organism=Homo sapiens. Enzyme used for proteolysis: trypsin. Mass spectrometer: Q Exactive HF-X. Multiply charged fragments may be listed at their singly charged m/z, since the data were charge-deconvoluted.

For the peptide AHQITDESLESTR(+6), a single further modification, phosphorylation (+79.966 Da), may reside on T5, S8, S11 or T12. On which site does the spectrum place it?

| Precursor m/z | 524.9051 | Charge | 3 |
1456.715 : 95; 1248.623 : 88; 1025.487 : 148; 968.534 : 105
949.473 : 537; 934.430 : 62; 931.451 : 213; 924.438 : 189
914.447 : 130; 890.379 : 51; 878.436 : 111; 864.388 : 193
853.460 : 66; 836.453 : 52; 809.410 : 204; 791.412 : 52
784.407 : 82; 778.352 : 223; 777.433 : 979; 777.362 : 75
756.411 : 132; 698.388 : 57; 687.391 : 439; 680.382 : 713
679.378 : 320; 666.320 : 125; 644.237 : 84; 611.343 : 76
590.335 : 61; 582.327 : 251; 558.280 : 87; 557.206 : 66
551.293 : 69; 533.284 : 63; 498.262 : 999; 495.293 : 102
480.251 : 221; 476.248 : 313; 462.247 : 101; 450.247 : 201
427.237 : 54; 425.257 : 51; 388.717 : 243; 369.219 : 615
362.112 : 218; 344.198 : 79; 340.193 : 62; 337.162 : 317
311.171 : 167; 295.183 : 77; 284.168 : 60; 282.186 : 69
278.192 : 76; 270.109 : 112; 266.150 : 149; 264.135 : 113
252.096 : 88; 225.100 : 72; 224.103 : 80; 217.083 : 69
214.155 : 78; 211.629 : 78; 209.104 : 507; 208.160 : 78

Compatible with b5 at 551.293, b6 at 666.320 and y6 at 778.352: S8. Not compatible: T5. S8 fits y3 at 369.219, y4 at 498.262 and y5 at 611.343; the alternative, S11, fails to. Checked against y3 at 369.219, y4 at 498.262 and y5 at 611.343: S8 fits, no fit for T12. Answer: S8 (AHQITDES(ph)LESTR(+6)).

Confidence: 99%
Peaks accounted for: 282.186 y2, 369.219 y3, 498.262 y4, 611.343 y5, 778.352 y6, 209.104 b2, 337.162 b3, 450.247 b4, 551.293 b5, 666.320 b6, 480.251 y4-H2O, 809.410 y7-H3PO4, 924.438 y8-H3PO4, 1025.487 y9-H3PO4, 533.284 b5-H2O, 777.362 b7-H2O, 864.388 b8-H3PO4